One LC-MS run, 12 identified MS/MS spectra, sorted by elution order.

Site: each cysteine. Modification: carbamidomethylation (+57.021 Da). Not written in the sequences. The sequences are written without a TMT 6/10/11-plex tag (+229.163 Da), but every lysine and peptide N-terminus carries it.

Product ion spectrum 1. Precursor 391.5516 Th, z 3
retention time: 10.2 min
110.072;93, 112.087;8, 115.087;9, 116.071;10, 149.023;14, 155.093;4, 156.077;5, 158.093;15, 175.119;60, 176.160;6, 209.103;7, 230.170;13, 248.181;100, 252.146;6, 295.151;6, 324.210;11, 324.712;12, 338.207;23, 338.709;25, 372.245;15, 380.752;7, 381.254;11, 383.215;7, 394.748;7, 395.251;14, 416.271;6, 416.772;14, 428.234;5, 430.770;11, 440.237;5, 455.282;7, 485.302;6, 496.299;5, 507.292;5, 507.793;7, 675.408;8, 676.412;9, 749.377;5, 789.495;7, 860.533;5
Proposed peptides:
1. AAM(ox)ITHQR (prob. 85%)
Annotation: 110.072 Imm-H | 175.119 y1 | 158.093 y1-NH3 | 372.245 b2 | 230.170 intact tag | 112.087 Imm-R-NH3 | 455.282 b3-CH4SO | 440.237 y3

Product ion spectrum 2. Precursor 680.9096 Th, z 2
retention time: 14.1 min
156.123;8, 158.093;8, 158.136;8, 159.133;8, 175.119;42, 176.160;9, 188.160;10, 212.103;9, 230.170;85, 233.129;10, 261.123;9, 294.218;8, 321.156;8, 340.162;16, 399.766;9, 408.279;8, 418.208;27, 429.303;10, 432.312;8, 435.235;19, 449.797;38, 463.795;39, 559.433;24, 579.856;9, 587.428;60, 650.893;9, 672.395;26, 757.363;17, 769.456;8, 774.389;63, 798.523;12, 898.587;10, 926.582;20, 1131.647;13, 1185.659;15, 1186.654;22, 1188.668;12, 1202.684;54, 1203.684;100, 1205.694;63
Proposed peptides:
1. KPNQPYR (prob. 95%)
Annotation: 230.170 intact tag | 774.389 y6 | 587.428 b1 | 175.119 y1 | 463.795 b4++ | 418.208 y3-NH3 | 672.395 precursor-NH3++ | 559.433 a1 | 926.582 b4 | 435.235 y3 | 757.363 y6-NH3 | 340.162 int PNQ | 798.523 b3 | 898.587 a4 | 158.093 y1-NH3 | 321.156 y2-NH3

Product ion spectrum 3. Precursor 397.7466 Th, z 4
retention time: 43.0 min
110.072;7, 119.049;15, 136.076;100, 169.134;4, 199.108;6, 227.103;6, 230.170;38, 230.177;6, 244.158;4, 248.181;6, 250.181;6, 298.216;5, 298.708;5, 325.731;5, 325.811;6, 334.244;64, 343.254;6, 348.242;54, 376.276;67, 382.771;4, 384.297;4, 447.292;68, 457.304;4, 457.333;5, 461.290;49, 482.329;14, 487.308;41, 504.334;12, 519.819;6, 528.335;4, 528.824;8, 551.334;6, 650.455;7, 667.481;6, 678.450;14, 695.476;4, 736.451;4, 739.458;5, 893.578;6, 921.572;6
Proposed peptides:
1. IRPVPEYQK (prob. 99%)
Annotation: 136.076 Imm-Y | 376.276 y1 | 348.242 b4++ | 461.290 b6++ | 487.308 y2-NH3 | 230.170 intact tag | 678.450 b4-NH3 | 482.329 b2-NH3 | 504.334 y2 | 227.103 int PE | 343.254 b1 | 199.108 int PE-CO | 893.578 a6 | 921.572 b6 | 667.481 a4 | 250.181 b2++ | 298.708 b3++ | 244.158 y2-NH3++ | 695.476 b4

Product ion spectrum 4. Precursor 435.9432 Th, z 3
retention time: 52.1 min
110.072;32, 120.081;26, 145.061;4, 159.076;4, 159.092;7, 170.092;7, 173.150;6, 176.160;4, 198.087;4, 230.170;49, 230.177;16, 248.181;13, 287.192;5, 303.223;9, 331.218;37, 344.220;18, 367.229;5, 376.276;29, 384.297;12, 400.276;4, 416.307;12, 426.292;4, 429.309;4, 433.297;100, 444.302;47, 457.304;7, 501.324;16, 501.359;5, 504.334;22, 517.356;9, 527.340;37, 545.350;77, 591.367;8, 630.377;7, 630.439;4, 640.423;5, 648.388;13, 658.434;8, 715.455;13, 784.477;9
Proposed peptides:
1. TITIGSAGK (prob. 95%)
Annotation: 433.297 y2 | 545.350 b3 | 230.170 intact tag | 444.302 b2 | 527.340 b3-H2O | 331.218 b1 | 376.276 y1 | 504.334 y3 | 715.455 b5 | 648.388 y5 | 416.307 a2 | 303.223 a1 | 517.356 a3 | 784.477 b6-H2O | 591.367 y4 | 658.434 b4 | 630.377 y5-H2O | 640.423 b4-H2O | 426.292 b2-H2O | 630.439 a4 | 159.076 int SA | 145.061 int GS

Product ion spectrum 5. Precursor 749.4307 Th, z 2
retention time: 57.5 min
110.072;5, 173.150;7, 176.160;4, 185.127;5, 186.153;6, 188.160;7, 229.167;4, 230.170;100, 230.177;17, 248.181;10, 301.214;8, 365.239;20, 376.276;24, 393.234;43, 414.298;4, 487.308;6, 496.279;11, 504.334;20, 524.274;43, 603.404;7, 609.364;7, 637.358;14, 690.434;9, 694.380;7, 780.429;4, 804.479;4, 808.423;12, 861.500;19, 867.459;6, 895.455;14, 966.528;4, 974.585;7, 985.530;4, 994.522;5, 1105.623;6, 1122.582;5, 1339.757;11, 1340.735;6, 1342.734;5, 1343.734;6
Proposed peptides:
1. YMIGNSVQK (prob. 99%)
Annotation: 230.170 intact tag | 393.234 b1 | 524.274 b2 | 376.276 y1 | 504.334 y2 | 365.239 a1 | 861.500 y6 | 895.455 b6 | 637.358 b3 | 808.423 b5 | 496.279 a2 | 690.434 y4 | 694.380 b4 | 609.364 a3 | 603.404 y3 | 974.585 y7 | 487.308 y2-NH3 | 1105.623 y8 | 867.459 a6 | 994.522 b7 | 1122.582 b8 | 804.479 y5 | 780.429 a5 | 966.528 a7

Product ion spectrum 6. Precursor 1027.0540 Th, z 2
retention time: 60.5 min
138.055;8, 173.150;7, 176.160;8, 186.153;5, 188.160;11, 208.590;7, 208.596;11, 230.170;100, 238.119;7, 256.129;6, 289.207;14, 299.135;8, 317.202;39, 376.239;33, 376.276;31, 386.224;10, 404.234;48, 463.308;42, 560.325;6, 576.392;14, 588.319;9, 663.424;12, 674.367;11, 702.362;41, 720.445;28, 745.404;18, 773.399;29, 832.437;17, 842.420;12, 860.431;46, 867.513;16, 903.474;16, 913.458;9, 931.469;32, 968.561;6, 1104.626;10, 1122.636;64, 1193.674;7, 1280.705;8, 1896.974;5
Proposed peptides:
1. SSPSNASAPGTFGSLSK (prob. 99%)
Annotation: 230.170 intact tag | 1122.636 y9 | 404.234 b2 | 860.431 b7 | 463.308 y2 | 702.362 b5 | 317.202 b1 | 376.239 a2 | 931.469 b8 | 376.276 y1 | 773.399 b6 | 720.445 y5 | 745.404 a6 | 832.437 a7 | 867.513 y6 | 903.474 a8 | 289.207 a1 | 576.392 y3 | 663.424 y4 | 842.420 b7-H2O | 674.367 a5 | 1104.626 y9-H2O | 386.224 b2-H2O | 913.458 b8-H2O | 588.319 b4 | 1280.705 y11 | 299.135 int PSN | 238.119 int SAP-H2O | 1193.674 y10 | 256.129 int SAP | 560.325 a4 | 968.561 y7

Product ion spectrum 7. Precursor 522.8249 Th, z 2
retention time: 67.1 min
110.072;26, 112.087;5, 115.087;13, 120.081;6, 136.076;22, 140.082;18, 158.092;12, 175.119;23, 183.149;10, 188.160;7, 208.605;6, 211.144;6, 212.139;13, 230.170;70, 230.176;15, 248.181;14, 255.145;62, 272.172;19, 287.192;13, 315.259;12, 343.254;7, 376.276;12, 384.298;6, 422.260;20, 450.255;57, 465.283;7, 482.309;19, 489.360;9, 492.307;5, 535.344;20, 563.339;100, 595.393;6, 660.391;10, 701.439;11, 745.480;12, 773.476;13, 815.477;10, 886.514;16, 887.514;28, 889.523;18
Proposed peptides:
1. GYLPLPR (prob. 99%)
Annotation: 563.339 b3 | 230.170 intact tag | 255.145 y2-NH3 | 450.255 b2 | 175.119 y1 | 136.076 Imm-Y | 535.344 a3 | 422.260 a2 | 482.309 y4 | 272.172 y2 | 773.476 b5 | 287.192 b1 | 745.480 a5 | 158.092 y1-NH3 | 660.391 b4 | 183.149 int LP-CO | 465.283 y4-NH3 | 211.144 int LP | 595.393 y5 | 112.087 Imm-R-NH3

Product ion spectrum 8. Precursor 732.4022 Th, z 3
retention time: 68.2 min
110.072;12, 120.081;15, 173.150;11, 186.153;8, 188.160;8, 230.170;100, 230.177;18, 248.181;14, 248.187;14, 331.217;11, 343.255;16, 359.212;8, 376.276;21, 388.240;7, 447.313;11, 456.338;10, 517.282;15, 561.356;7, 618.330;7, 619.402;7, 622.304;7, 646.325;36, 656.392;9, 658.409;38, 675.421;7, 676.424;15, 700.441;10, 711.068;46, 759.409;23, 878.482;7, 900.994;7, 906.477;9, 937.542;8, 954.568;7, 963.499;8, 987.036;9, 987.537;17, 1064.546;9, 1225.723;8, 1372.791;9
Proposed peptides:
1. TGEEIFGTIGM(ox)RPNAK (prob. 99%)
Annotation: 230.170 intact tag | 711.068 precursor-CH4SO+++ | 658.409 y4 | 646.325 b4 | 759.409 b5 | 376.276 y1 | 120.081 Imm-F | 517.282 b3 | 331.217 b1 | 447.313 y2 | 906.477 b6 | 1064.546 b8 | 1372.791 y11-CH4SO | 963.499 b7 | 1225.723 y10-CH4SO | 618.330 a4 | 878.482 a6 | 954.568 y7-CH4SO | 388.240 b2 | 561.356 y3

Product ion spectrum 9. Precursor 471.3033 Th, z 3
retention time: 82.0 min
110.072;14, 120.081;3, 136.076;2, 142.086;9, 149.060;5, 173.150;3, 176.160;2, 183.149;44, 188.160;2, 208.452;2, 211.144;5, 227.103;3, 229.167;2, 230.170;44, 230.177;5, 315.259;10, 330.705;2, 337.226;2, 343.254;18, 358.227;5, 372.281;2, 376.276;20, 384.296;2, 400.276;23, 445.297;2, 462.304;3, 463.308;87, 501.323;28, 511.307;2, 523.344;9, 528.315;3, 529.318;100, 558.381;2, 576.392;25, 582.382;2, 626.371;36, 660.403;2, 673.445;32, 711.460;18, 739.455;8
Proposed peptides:
1. LGEPIPISK (prob. 99%)
Annotation: 529.318 b3 | 463.308 y2 | 230.170 intact tag | 183.149 int PI-CO | 626.371 b4 | 673.445 y4 | 501.323 a3 | 576.392 y3 | 400.276 b2 | 376.276 y1 | 343.254 b1 | 711.460 a5 | 315.259 a1 | 739.455 b5 | 211.144 int PI | 227.103 int EP | 445.297 y2-H2O | 337.226 y4++ | 511.307 b3-H2O | 558.381 y3-H2O | 372.281 a2

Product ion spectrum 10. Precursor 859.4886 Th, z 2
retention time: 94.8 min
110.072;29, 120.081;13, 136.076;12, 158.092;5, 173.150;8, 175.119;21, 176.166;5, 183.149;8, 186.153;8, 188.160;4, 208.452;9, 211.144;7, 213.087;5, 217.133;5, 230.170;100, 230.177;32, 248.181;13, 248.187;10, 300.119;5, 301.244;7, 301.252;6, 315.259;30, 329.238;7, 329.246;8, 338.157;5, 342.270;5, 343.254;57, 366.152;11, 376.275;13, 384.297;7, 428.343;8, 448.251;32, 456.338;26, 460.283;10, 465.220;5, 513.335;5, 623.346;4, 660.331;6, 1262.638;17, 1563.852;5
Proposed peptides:
1. LLPLTQYPDSSVR (prob. 90%)
Annotation: 230.170 intact tag | 343.254 b1 | 448.251 y4 | 315.259 a1 | 456.338 b2 | 175.119 y1 | 1262.638 y11 | 136.076 Imm-Y | 428.343 a2 | 660.331 y6 | 158.092 y1-NH3 | 300.119 int PDS

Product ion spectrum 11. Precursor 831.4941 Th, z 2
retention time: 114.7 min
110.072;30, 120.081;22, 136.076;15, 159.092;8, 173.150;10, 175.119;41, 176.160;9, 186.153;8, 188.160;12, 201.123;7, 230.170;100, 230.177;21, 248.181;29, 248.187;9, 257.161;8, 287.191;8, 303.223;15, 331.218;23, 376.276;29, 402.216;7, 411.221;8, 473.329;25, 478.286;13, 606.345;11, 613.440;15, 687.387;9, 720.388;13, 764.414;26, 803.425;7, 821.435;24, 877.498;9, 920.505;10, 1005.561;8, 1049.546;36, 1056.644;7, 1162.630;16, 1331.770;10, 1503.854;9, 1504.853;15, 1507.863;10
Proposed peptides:
1. TFQNTVELIIVR (prob. 99%)
Annotation: 230.170 intact tag | 175.119 y1 | 1049.546 b7 | 821.435 b5 | 331.218 b1 | 120.081 Imm-F | 1162.630 b8 | 613.440 y5 | 303.223 a1 | 720.388 b4 | 478.286 b2 | 606.345 b3 | 1331.770 y11 | 920.505 b6 | 257.161 y2-NH3 | 1056.644 y9 | 803.425 b5-H2O

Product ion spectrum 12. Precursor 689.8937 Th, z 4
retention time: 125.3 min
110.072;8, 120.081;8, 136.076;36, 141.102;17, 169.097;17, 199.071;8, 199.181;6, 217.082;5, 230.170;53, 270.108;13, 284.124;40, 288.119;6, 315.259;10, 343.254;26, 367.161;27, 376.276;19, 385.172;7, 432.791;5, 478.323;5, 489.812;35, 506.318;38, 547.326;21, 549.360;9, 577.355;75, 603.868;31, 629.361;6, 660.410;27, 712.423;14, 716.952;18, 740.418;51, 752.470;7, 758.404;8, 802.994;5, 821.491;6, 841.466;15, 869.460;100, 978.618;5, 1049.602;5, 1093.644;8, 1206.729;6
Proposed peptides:
1. LYAYEPADTALLLDNMKK (prob. 99%)
Annotation: 869.460 b5 | 577.355 b3 | 230.170 intact tag | 740.418 b4 | 284.124 int PAD | 506.318 b2 | 136.076 Imm-Y | 489.812 y4++ | 603.868 y6++ | 660.410 y7++ | 343.254 b1 | 547.326 y5++ | 376.276 y1 | 716.952 y8++ | 169.097 int PA | 141.102 int PA-CO | 841.466 a5 | 712.423 a4 | 270.108 int ADT-H2O | 315.259 a1 | 549.360 a3 | 199.071 int DT-H2O | 1093.644 y5 | 752.470 y9++ | 385.172 int PADT | 288.119 int ADT | 1206.729 y6 | 978.618 y4 | 478.323 a2 | 802.994 y10++ | 432.791 y3++ | 217.082 int DT

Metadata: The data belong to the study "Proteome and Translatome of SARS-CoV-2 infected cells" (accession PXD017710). Sample from Homo sapiens. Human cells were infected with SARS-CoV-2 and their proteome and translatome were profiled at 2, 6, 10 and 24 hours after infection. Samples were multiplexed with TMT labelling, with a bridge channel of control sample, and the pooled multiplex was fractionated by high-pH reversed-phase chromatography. Sample conditions: run type: fraction series; material: cells; fraction: 6. Digestion enzyme: trypsin. Run on Q Exactive HF, fragmented with HCD.